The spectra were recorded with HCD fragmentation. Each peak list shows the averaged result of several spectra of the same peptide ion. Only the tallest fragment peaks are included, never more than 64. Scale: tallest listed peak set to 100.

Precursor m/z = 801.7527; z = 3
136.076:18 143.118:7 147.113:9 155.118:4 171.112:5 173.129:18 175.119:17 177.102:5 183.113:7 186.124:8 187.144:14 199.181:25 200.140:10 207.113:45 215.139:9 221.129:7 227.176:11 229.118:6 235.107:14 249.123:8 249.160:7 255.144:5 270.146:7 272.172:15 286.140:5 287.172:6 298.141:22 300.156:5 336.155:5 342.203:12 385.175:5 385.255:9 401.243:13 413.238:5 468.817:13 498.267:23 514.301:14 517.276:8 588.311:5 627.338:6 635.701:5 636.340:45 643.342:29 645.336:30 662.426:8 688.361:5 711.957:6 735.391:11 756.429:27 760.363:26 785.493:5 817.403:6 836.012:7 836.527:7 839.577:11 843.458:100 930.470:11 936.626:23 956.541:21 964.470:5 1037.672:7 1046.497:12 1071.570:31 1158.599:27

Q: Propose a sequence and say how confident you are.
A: VTSVSVAM[Oxidation]VQNLSDISLEELPR, 0.99

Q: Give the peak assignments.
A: 143.118 -> int VA-CO, 171.112 -> int VA, 173.129 -> a2, 175.119 -> y1, 183.113 -> b2-H2O, 229.118 -> int DI, 255.144 -> y2-NH3, 270.146 -> b3-H2O, 272.172 -> y2, 385.255 -> y3, 514.301 -> y4, 627.338 -> y11-H2O 2+, 636.340 -> y11 2+, 643.342 -> y5, 756.429 -> y6, 843.458 -> y7, 956.541 -> y8, 1071.570 -> y9, 1158.599 -> y10

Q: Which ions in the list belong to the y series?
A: y1, y2, y3, y4, y5, y6, y7, y8, y9, y10 and y11.